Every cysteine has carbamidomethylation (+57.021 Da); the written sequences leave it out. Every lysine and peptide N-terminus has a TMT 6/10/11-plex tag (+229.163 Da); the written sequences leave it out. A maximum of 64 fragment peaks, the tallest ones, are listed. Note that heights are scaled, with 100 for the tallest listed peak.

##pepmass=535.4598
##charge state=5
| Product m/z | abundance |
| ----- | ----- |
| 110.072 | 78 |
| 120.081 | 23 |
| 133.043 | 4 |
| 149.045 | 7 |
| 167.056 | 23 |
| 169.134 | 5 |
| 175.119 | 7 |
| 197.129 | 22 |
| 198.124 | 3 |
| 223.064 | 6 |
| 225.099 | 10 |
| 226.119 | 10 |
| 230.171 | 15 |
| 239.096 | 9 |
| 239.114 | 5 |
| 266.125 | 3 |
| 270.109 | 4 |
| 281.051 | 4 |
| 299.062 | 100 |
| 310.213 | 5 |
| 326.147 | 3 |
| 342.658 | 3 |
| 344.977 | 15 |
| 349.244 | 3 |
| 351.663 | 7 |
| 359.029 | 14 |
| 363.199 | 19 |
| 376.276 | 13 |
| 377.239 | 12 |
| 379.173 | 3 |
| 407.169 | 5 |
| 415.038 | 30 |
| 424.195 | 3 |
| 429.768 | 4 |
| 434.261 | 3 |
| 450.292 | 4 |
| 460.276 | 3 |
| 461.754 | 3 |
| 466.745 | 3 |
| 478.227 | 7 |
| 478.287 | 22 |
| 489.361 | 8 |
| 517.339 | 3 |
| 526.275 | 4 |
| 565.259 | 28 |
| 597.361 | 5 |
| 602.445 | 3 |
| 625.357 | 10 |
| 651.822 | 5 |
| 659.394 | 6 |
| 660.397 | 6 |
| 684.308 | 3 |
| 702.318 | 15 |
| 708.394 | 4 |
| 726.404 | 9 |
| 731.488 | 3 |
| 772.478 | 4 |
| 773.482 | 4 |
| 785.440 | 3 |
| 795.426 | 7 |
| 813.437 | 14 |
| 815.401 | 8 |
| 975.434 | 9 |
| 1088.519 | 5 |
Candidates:
- FTFTSHTPGDHQICLHSN[Deamidated]STR | 99%
Molecular formula: C112[13C]4H174N33[15N]O37S | Calculated monoisotopic mass: 2672.2604 Da | Cleavages seen: 14 of 20
Interpreted peaks:
110.072 imm. H
565.259 y5
120.081 imm. F
478.287 b2
363.199 y3
230.171 whole tag
702.318 y6
813.437 b5
377.239 b1
625.357 b3
225.099 SH internal
726.404 b4
975.434 y8
815.401 y7
795.426 b5-H2O
175.119 y1
478.227 y4
351.663 y6++
239.114 HT internal
1088.519 y9
651.822 b10-H2O++
597.361 a3
407.169 PGDH internal
270.109 PGD internal
133.043 imm. C(cam)
526.275 b7++
450.292 a2
708.394 b4-H2O
785.440 a5
349.244 a1
460.276 b2-H2O
684.308 y6-H2O
326.147 TSH internal
342.658 y6-H2O++
466.745 b6-H2O++
266.125 HQ internal

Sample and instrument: Material from Mus musculus was analysed.